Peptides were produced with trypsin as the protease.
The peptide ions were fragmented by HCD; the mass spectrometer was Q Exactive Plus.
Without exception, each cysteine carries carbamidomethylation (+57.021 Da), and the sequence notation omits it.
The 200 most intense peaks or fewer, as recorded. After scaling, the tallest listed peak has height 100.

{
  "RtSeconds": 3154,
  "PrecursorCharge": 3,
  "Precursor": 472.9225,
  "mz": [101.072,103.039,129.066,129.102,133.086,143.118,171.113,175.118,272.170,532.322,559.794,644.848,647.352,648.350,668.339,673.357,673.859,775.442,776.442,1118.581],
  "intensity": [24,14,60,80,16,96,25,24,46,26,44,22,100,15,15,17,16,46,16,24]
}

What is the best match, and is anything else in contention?
- AGGIDDLKDLFPR, probability 99%

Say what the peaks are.
- 175.118: y1
- 272.170: y2
- 532.322: y4
- 647.352: y5
- 775.442: y6
- 1118.581: y9
- 559.794: y9^2
- 644.848: y11^2
- 673.357: y12^2
- 129.066: b2
- 101.072: a2
- 143.118: int GI-28
- 171.113: int GI
- 648.350: y5 isotope
- 673.859: y12^2 isotope
- 776.442: y6 isotope